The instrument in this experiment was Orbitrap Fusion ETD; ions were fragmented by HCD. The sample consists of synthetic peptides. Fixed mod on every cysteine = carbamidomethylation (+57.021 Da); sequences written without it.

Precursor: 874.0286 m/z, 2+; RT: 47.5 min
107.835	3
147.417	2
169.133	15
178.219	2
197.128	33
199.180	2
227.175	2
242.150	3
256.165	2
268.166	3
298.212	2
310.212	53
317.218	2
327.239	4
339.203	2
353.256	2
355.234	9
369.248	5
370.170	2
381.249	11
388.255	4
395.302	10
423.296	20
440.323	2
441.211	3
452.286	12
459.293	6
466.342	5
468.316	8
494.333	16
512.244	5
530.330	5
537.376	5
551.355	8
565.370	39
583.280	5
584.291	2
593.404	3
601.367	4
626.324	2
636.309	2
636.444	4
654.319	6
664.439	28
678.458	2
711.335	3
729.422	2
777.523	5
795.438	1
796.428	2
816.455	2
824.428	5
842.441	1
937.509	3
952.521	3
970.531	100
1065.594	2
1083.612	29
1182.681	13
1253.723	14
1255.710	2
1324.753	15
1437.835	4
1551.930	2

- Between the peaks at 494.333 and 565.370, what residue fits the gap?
  Peak-to-peak difference 71.037; matches alanine (A), residue mass 71.037.

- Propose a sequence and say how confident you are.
  PVLIAAVIPGSQAAAAGLK
Est. probability: 99%
Other candidates: none

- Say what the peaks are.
  m/z 970.531: y11
m/z 310.212: b3
m/z 565.370: b6
m/z 197.128: b2
m/z 1083.612: y12
m/z 664.439: b7
m/z 423.296: b4
m/z 494.333: b5
m/z 169.133: a2
m/z 1324.753: y15
m/z 1253.723: y14
m/z 1182.681: y13
m/z 381.249: internal AVIP
m/z 395.302: a4
m/z 355.234: internal IAAV
m/z 459.293: y5
m/z 466.342: a5
m/z 530.330: y6
m/z 537.376: a6
m/z 369.248: internal LIAA
m/z 777.523: b8
m/z 512.244: internal PGSQAA
m/z 1437.835: y16
m/z 636.444: a7
m/z 601.367: y7
m/z 388.255: y4
m/z 952.521: y11-H2O
m/z 242.150: internal AAV
m/z 441.211: internal PGSQA
m/z 268.166: internal IPG
m/z 298.212: internal LIA
m/z 370.170: internal PGSQ
m/z 199.180: internal LI-CO
m/z 227.175: internal LI
m/z 1065.594: y12-H2O
m/z 317.218: y3
m/z 256.165: internal IAA
m/z 816.455: y9
m/z 729.422: y8

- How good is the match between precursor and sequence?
  Taking 874.0275 as the calculated m/z, the error equals +1.3 ppm.

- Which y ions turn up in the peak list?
  y3, y4, y5, y6, y7, y8, y9, y11, y12, y13, y14, y15 and y16.

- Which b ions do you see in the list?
  b2, b3, b4, b5, b6, b7 and b8.